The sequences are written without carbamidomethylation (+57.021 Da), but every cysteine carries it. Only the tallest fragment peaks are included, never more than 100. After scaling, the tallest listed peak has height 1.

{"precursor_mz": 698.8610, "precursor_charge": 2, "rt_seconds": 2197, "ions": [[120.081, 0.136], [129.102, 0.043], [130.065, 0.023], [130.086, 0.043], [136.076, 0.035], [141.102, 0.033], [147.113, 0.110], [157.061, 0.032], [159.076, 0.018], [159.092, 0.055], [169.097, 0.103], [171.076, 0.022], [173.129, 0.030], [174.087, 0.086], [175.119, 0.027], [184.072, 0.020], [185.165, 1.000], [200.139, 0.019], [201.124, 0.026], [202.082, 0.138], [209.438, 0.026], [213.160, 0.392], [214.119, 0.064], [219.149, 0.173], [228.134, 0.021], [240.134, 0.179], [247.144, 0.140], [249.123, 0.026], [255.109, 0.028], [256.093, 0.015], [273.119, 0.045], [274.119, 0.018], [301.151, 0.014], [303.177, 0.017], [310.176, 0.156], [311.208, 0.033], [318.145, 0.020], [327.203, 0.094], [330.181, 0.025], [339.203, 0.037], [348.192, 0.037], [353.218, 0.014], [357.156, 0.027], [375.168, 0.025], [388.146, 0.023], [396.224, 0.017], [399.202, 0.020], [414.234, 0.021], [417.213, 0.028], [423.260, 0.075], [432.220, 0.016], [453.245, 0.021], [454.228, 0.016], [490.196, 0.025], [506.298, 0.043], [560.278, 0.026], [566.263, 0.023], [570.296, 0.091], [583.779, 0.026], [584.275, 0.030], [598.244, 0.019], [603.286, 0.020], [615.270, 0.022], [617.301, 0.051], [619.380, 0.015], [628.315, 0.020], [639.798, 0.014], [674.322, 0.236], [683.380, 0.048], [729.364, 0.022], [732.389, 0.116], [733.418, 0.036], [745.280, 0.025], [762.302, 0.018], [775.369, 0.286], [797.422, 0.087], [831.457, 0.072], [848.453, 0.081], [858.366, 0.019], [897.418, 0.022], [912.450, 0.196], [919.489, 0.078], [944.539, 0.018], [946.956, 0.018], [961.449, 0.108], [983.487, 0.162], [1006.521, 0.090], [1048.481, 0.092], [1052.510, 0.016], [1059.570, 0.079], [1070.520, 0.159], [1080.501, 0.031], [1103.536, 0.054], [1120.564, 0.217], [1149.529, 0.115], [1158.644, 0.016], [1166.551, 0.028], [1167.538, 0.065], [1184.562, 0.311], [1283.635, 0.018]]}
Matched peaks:
y1-H2O	129.102
y1-NH3	130.086
Imm-Y	136.076
y1	147.113
int SA	159.076
int NS-CO	174.087
int NS-H2O	184.072
a2	185.165
int NL-CO	200.139
int NS	202.082
b2	213.160
int VN	214.119
int NL	228.134
int NSA-H2O	255.109
int NSA	273.119
int VNS	301.151
y2	310.176
b3	327.203
int NLM(+15.99)	375.168
int NSAD	388.146
b4-H2O	396.224
b4	414.234
y3	423.260
int DNLM(+15.99)	490.196
y4-CH4SO	506.298
y4	570.296
y10-H2O^2	583.779
y10-NH3^2	584.275
y5-CH4SO	619.380
y5	683.380
y6	797.422
y7-CH4SO	848.453
y7	912.450
y8-CH4SO	919.489
y8	983.487
y9-CH4SO	1006.521
y9-H2O	1052.510
y9	1070.520
y10-CH4SO	1120.564
y10-H2O	1166.551
y10-NH3	1167.538
y10	1184.562
y11	1283.635
Peptide candidates:
- LVNSADNLM(+15.99)IYK	99%
Modifications: oxidation on M9
Precursor error: +0.5 ppm
Explained intensity: 59%
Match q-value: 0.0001
Source protein: Glutamine synthetase (glnA, P77961)
Taxon: Synechocystis sp.
Observed mass: 1395.707 Da
Residues the ladder does not order: none

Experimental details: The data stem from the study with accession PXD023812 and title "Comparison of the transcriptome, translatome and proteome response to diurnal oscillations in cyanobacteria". The sample is from Synechocystis sp. PCC 6803 substr. GT-I. Sample conditions: strain: PCC 6803 substrain GT-I; material: cells; medium: BG-11; setting: turbidostat photobioreactor, artificial day-night light regime, 7% CO2. Protein digestion was performed with trypsin. The peptide ions were fragmented by HCD; the mass spectrometer was Q Exactive HF.